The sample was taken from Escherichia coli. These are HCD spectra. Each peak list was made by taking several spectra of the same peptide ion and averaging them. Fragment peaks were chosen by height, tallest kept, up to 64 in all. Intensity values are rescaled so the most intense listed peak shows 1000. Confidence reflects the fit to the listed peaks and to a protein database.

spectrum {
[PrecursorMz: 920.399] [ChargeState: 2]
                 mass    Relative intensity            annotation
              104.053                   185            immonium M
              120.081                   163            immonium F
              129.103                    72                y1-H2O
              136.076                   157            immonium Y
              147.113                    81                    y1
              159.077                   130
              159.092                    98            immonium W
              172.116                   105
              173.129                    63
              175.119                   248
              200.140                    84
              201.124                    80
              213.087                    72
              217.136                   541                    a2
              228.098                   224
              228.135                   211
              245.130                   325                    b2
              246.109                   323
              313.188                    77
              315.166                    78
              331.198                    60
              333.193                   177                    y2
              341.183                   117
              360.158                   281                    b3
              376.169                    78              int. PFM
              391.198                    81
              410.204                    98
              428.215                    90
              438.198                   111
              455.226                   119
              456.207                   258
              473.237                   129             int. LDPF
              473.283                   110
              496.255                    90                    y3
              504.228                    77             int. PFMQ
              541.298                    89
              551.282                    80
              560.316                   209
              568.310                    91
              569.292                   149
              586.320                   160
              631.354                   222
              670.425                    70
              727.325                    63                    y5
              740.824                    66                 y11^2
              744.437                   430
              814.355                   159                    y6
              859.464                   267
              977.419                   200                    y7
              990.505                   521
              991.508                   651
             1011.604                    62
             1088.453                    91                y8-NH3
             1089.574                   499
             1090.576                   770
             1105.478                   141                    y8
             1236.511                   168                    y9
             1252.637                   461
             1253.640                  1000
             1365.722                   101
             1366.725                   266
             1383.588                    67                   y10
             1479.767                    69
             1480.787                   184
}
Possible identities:
1. MLDPFMQYSC(+57.02)AYWK (99%)
Modified residues: carbamidomethylation on C10
Chemical formula: C85H118N18O22S3
Monoisotopic mass: 1838.7830 Da
Cleavages seen: 11 of 13
Protein: Cyclopropane-fatty-acyl-phospholipid synthase (cfa, P0A9H7)
Species: Escherichia coli
Order not shown by the fragments: M1-L2, C10-A11